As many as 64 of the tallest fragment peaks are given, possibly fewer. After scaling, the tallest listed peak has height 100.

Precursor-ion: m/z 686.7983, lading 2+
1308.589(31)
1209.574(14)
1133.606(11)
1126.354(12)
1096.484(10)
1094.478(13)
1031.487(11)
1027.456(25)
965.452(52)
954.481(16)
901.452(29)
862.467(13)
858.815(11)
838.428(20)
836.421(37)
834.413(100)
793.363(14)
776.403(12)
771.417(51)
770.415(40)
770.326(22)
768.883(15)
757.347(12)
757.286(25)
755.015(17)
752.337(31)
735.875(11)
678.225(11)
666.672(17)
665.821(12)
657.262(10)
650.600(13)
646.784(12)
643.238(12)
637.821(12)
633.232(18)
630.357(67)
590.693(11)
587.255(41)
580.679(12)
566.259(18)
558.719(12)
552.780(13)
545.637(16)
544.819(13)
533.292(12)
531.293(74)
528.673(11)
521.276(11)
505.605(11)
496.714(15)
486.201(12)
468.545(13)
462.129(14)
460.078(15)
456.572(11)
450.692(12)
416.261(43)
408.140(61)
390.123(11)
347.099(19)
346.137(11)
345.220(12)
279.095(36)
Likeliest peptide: YDEMGM[Oxidation]VDAVAR
ID confidence: very strong, 99%
Close rivals: n/a
PTMs: oxidation on M6
Chemical formula: C56H89N15O21S2
Precursor mass error: +1.6 ppm
Matched intensity: 37%
Bonds covered: 7 of 11
Marked peaks: b2 (279.095), y3 (345.220), b3 (408.140), y4 (416.261), y5 (531.293), y6 (630.357), y8-64 (770.415), y8 (834.413), y9-64 (901.452), y9 (965.452)

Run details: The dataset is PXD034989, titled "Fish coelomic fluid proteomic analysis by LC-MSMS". The proteins underwent trypsin digestion. The instrument in this experiment was timsTOF Pro.